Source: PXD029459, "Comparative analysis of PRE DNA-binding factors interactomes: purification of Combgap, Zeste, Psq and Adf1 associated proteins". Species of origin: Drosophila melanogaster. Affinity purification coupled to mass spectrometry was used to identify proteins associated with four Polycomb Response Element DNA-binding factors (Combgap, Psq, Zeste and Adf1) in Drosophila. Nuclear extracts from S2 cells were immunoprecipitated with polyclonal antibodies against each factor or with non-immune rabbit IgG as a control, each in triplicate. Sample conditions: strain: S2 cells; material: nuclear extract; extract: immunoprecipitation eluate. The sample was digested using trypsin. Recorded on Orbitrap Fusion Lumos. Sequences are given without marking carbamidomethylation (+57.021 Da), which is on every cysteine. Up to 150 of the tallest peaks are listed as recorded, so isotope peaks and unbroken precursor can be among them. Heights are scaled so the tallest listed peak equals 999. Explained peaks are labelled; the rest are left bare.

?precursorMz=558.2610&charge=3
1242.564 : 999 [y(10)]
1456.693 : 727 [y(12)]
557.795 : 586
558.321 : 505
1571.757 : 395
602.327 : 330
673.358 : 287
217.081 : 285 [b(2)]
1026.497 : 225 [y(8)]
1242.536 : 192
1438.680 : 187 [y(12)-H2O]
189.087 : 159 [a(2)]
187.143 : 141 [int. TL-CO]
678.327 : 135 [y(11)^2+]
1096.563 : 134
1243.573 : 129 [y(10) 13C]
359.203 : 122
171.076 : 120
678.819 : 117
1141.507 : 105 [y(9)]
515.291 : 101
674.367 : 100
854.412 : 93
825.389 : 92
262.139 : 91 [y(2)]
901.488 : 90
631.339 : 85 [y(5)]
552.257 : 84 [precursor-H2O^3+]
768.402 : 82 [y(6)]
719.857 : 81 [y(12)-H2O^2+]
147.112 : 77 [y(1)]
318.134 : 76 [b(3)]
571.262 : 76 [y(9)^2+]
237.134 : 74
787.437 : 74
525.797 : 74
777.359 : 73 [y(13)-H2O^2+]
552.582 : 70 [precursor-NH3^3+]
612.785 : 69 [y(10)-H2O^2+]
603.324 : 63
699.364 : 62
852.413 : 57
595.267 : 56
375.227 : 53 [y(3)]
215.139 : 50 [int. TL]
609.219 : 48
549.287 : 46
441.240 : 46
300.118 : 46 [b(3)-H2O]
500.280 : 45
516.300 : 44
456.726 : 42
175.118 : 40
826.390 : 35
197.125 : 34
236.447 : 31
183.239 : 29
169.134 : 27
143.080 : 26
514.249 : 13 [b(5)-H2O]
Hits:
- TDTLTDEEHQQLDK, confident, 99%
Monoisotopic mass: 1671.7588 Da
Explained intensity: 49%
Backbone bonds with an ion: 10 of 13
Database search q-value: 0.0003
Source protein: RE57978p (Dmel\CG18528, Q9VC87)
Residues: 371-384
Precursor neutral mass: 1671.761 Da